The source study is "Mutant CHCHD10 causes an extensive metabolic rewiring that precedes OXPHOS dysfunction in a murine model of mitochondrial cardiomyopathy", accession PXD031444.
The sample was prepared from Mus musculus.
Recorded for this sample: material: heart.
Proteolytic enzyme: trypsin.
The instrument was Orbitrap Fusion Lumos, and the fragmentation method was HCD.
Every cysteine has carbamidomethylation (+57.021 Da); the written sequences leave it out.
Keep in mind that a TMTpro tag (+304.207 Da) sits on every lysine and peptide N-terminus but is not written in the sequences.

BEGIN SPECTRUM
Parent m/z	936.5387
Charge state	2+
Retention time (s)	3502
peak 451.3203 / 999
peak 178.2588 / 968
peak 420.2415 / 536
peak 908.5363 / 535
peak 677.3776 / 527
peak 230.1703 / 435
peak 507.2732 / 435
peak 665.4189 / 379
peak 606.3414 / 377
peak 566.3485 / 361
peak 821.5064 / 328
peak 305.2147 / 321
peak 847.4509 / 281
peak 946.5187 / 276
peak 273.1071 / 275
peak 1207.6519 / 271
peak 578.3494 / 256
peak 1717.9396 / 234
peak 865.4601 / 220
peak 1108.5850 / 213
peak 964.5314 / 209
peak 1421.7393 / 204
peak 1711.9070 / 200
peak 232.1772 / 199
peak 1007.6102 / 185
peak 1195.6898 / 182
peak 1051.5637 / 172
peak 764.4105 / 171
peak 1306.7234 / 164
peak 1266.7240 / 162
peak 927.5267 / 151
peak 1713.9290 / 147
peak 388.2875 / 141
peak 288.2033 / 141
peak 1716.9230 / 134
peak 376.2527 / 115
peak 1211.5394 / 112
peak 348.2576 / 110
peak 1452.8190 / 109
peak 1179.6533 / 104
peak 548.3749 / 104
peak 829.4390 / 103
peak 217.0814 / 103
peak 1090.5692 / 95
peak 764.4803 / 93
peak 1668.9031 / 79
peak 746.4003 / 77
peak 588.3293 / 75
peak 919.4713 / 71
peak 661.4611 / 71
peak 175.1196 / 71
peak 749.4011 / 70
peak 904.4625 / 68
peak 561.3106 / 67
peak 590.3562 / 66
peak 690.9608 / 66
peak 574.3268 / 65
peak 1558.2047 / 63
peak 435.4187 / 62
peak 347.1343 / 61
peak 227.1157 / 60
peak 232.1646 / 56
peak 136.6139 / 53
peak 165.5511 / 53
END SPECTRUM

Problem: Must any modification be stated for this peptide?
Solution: No.

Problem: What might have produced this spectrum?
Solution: DSVASTVSGVVDK (prob. 90%)

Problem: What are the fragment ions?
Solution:
- 305.2147: cleaved tag
- 420.2415: b1
- 451.3203: y1
- 507.2732: b2
- 566.3485: y2
- 578.3494: a3
- 588.3293: b3-H2O
- 606.3414: b3
- 665.4189: y3
- 677.3776: b4
- 746.4003: b5-H2O
- 764.4105: b5
- 764.4803: y4
- 821.5064: y5
- 847.4509: b6-H2O
- 865.4601: b6
- 908.5363: y6
- 927.5267: parent-H2O++
- 946.5187: b7-H2O
- 964.5314: b7
- 1007.6102: y7
- 1051.5637: b8
- 1090.5692: b9-H2O
- 1108.5850: b9
- 1179.6533: a10
- 1195.6898: y9
- 1207.6519: b10
- 1266.7240: y10
- 1306.7234: b11
- 1421.7393: b12
- 1452.8190: y12

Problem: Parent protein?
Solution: Perilipin-2 (Plin2, P43883), residues 128 to 140.